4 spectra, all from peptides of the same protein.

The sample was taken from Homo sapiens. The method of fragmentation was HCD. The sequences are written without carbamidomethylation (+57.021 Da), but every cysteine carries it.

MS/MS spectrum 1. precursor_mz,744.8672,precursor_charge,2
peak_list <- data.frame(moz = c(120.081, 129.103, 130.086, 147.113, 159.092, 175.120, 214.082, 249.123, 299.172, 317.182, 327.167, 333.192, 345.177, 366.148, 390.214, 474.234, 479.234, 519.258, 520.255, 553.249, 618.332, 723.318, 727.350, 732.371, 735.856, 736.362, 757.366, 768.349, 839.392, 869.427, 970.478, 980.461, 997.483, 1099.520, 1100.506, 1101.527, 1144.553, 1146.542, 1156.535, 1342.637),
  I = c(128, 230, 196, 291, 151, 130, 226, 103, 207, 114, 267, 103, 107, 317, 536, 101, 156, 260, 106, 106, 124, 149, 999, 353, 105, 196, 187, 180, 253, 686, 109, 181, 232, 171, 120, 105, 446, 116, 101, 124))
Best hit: GSSIFQHNVEGWK
ID confidence: high
Runners-up: none found
Explained peaks: 147.113 -> y1; 333.192 -> y2; 390.214 -> y3; 519.258 -> y4; 618.332 -> y5; 732.371 -> y6; 869.427 -> y7; 997.483 -> y8; 1144.553 -> y9; 345.177 -> b4; 757.366 -> b7; 970.478 -> b9; 1099.520 -> b10; 1156.535 -> b11; 1342.637 -> b12; 129.103 -> y1-H2O; 130.086 -> y1-NH3; 980.461 -> y8-NH3; 214.082 -> b3-H2O; 327.167 -> b4-H2O; 474.234 -> b5-H2O; 317.182 -> a4; 735.856 -> p-H2O^2; 736.362 -> p-NH3^2; 479.234 -> int. QHNV; 120.081 -> Imm-F; 159.092 -> Imm-W

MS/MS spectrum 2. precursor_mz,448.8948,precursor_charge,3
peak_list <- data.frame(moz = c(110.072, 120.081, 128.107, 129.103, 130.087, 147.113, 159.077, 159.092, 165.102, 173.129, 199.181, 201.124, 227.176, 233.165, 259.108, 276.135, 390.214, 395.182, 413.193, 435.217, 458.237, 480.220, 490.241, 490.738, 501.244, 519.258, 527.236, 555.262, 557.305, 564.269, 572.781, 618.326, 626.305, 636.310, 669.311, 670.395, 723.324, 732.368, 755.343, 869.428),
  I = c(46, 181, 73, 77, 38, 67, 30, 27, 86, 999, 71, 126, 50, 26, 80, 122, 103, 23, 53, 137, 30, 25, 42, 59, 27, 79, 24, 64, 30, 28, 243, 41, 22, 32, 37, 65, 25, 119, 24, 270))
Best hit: SIFQHNVEGWK
ID confidence: high
Runners-up: none found
Explained peaks: 147.113 -> y1; 390.214 -> y3; 519.258 -> y4; 618.326 -> y5; 732.368 -> y6; 869.428 -> y7; 435.217 -> y7^2; 572.781 -> y9^2; 201.124 -> b2; 129.103 -> y1-H2O; 130.087 -> y1-NH3; 501.244 -> y4-H2O; 490.241 -> y8-H2O^2; 490.738 -> y8-NH3^2; 564.269 -> y9-NH3^2; 458.237 -> b4-H2O; 173.129 -> a2; 276.135 -> int. FQ; 413.193 -> int. FQH; 480.220 -> int. HNVE; 527.236 -> int. FQHN; 110.072 -> Imm-H; 120.081 -> Imm-F; 159.092 -> Imm-W

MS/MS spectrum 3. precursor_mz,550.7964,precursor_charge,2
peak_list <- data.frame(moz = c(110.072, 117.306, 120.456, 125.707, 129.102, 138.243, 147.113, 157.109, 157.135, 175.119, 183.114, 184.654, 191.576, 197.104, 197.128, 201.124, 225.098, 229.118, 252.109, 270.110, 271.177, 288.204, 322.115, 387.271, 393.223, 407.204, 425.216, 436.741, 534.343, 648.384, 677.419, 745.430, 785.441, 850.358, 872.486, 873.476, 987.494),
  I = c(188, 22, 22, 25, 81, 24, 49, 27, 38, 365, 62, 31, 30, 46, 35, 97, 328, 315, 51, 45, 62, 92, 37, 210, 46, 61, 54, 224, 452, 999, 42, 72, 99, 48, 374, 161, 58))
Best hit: IDSHNFVIR
ID confidence: high
Runners-up: none found
Explained peaks: 175.119 -> y1; 288.204 -> y2; 387.271 -> y3; 534.343 -> y4; 648.384 -> y5; 785.441 -> y6; 393.223 -> y6^2; 872.486 -> y7; 436.741 -> y7^2; 987.494 -> y8; 229.118 -> b2; 407.204 -> b7^2; 157.109 -> y1-H2O; 271.177 -> y2-NH3; 201.124 -> a2; 197.104 -> int. SH-CO; 225.098 -> int. SH; 252.109 -> int. HN; 110.072 -> Imm-H

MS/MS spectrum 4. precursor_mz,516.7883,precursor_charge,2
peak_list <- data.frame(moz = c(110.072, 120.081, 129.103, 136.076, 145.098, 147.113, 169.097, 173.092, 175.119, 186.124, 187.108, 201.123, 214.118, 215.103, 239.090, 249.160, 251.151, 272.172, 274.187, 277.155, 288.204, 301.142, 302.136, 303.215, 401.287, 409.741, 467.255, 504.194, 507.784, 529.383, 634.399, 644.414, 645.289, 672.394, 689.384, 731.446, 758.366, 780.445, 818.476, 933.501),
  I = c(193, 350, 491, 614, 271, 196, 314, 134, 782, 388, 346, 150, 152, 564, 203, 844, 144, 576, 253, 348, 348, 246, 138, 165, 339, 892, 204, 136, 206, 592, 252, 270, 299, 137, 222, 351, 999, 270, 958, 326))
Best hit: VN[+0.9840]SSDKIIR
ID confidence: high
Runners-up: none found
Explained peaks: 175.119 -> y1; 288.204 -> y2; 401.287 -> y3; 529.383 -> y4; 644.414 -> y5; 731.446 -> y6; 818.476 -> y7; 409.741 -> y7^2; 933.501 -> y8; 467.255 -> y8^2; 215.103 -> b2; 302.136 -> b3; 504.194 -> b5; 187.108 -> a2; 507.784 -> p-H2O^2

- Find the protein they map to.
  CMP-N-acetylneuraminate-poly-alpha-2,8-sialyltransferase (ST8SIA4, Q92187).

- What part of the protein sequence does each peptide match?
  VNSSDKIIR (49-57), GSSIFQHNVEGWK (60-72), SIFQHNVEGWK (62-72), IDSHNFVIR (160-168).

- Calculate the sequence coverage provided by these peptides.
  They account for 31 of the protein's 359 residues (9%).